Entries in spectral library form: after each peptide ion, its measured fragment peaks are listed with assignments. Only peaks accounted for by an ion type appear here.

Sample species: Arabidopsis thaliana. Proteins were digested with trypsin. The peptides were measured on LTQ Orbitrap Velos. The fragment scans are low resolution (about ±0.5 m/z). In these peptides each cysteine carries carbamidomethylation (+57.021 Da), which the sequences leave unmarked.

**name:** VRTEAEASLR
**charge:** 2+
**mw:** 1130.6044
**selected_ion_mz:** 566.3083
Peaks
175.18 : 7.7% y1
239.26 : 10.5% b2-NH3
256.24 : 5.9% b2
375.41 : 5.5% y3
446.41 : 40.7% y4
447.31 : 3.5% y4 13C
458.44 : 4.1% a4
486.32 : 19.7% b4
557.52 : 100.0% parent-H2O²⁺
575.53 : 10.7% y5
646.46 : 37.2% y6
658.45 : 11.0% a6
686.45 : 52.5% b6
757.56 : 20.3% b7
775.52 : 19.3% y7
826.51 : 9.9% b8-H2O
844.50 : 17.0% b8
858.62 : 9.6% y8-H2O
876.52 : 55.0% y8
929.61 : 16.7% a9
939.60 : 4.5% b9-H2O
957.59 : 26.5% b9
END
Certainty: 99%

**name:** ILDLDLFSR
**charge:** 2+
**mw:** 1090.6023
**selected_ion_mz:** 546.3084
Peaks
175.19 : 1.9% y1
199.24 : 7.9% a2
227.22 : 9.9% b2
342.47 : 11.3% b3
409.46 : 9.9% y3
522.44 : 12.1% y4
537.44 : 14.6% parent-H2O²⁺
570.41 : 4.8% b5
637.43 : 22.7% y5
665.49 : 1.9% b6-H2O
683.63 : 7.8% b6
750.62 : 12.5% y6
812.50 : 6.4% b7-H2O
830.51 : 3.4% b7
865.55 : 100.0% y7
978.61 : 15.9% y8
END
Certainty: 99%

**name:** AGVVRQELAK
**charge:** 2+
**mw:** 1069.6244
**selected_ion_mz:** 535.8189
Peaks
218.32 : 9.0% y2
228.24 : 3.8% b3
413.55 : 14.9% y7-H2O²⁺
427.38 : 8.8% b8²⁺
472.00 : 10.0% y8²⁺
483.46 : 9.3% b5
527.03 : 72.0% parent-H2O²⁺
588.58 : 4.0% y5
727.58 : 6.7% y6-NH3
740.55 : 48.1% b7
744.66 : 11.7% y6
826.67 : 6.7% y7-NH3
843.72 : 10.9% y7
853.61 : 54.8% b8
924.61 : 100.0% b9
942.72 : 19.4% y8
END
Certainty: 99%

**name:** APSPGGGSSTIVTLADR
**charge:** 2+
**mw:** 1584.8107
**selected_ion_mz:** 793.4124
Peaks
474.34 : 5.1% y4
575.44 : 10.4% y5
657.22 : 9.4% y14-H2O²⁺
666.10 : 100.0% y14²⁺
674.60 : 8.6% y6
700.66 : 22.5% y15-H2O²⁺
709.65 : 43.1% y15²⁺
781.32 : 11.3% b10-H2O
784.59 : 67.9% parent-H2O²⁺
888.59 : 5.8% y8
975.69 : 9.2% y9
1011.61 : 5.3% b12
1062.67 : 4.7% y10
1094.70 : 2.0% b13-H2O
1119.71 : 4.9% y11
1176.69 : 9.7% y12
1233.83 : 9.4% y13
1330.80 : 14.4% y14
1411.83 : 4.7% b16
1417.72 : 10.4% y15
END
Certainty: 98%

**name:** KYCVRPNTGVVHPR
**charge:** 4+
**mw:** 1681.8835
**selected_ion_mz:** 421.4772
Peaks
175.17 : 6.1% y1
272.28 : 46.6% y2
409.40 : 69.5% y3
459.80 : 6.1% b7²⁺
464.94 : 38.7% y12³⁺
471.65 : 31.0% b12³⁺
489.07 : 8.4% y9²⁺
508.27 : 27.4% y4
519.10 : 100.0% y13³⁺
538.79 : 22.0% b9²⁺
588.47 : 34.6% b10²⁺
616.60 : 21.0% y11²⁺
638.09 : 53.7% b11²⁺
696.57 : 5.3% y12²⁺
END
Certainty: 99%

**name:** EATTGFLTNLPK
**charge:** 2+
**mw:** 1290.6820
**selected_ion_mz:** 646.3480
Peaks
226.33 : 2.3% y2-H2O
244.27 : 38.2% y2
284.28 : 3.2% b3-H2O
339.36 : 2.4% y3-H2O
357.35 : 13.9% y3
385.34 : 11.5% b4-H2O
403.19 : 4.5% b4
442.31 : 12.8% b5-H2O
460.44 : 4.7% b5
471.44 : 25.8% y4
537.59 : 13.8% y10-H2O²⁺
546.53 : 38.0% y10²⁺
572.47 : 59.9% y5
589.32 : 36.1% b6-H2O
637.34 : 100.0% parent-H2O²⁺
685.58 : 72.7% y6
702.45 : 29.2% b7-H2O
720.52 : 12.8% b7
803.55 : 14.0% b8-H2O
821.57 : 8.1% b8
832.64 : 37.8% y7
889.62 : 60.2% y8
917.51 : 5.9% b9-H2O
935.68 : 6.4% b9
990.64 : 24.8% y9
1030.58 : 83.3% b10-H2O
1048.64 : 40.8% b10
1091.71 : 17.6% y10
1127.73 : 2.3% b11-H2O
END
Certainty: 99%